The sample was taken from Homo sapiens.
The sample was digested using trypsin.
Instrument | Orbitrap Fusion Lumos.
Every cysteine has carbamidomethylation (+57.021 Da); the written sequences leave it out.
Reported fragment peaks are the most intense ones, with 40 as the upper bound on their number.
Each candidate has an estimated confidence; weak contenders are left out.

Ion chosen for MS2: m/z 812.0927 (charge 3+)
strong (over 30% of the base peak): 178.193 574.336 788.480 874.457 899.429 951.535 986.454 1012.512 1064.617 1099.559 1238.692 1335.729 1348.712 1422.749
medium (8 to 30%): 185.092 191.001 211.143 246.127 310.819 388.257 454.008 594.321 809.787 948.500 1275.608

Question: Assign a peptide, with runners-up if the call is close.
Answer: IPEKDGQMLSPSSLYTIWLQK - 0.99

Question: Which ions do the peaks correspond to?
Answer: y3 at 388.257 | y4 at 574.336 | y6 at 788.480 | y7 at 951.535 | y8 at 1064.617 | y10 at 1238.692 | y11 at 1335.729 | y12 at 1422.749 | b2 at 211.143 | b8 at 899.429 | b9 at 1012.512 | b10 at 1099.559 | SP internal at 185.092

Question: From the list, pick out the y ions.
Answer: y3, y4, y6, y7, y8, y10, y11 and y12.

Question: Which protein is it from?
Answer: NBAS subunit of NRZ tethering complex (NBAS, A2RRP1), residues 1833 to 1853.